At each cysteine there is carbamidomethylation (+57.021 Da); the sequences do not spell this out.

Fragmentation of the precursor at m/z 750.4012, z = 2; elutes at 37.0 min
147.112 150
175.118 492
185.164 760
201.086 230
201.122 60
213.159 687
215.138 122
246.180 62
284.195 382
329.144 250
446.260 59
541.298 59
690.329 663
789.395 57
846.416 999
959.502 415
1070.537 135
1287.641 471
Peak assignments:
y1: 147.112
a2: 185.164
internal AE: 201.086
b2: 213.159
y2: 246.180
b3: 284.195
internal AEQ: 329.144
y4: 446.260
b5: 541.298
y6: 690.329
y7: 789.395
y8: 846.416
y9: 959.502
y10-NH3: 1070.537
y12: 1287.641
Top candidate: IVAEQLGVN[Deamidated]EAEVK (confidence 95%)
Chemical formula: C65H110N16O24; Calculated mass: 1498.7879 Da; Mass error: -0.0 ppm; Matched intensity: 89%; Bond coverage: 9 of 13; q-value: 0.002; Order not fixed by the main ion series: I1-V2, E4-Q5, N9-E10, A11-E12

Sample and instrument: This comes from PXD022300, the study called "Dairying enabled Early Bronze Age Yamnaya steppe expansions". Recorded for this sample: organism: Homo sapiens; material: dental calculus (ancient). Protease used: trypsin. Acquisition instrument: Q Exactive HF.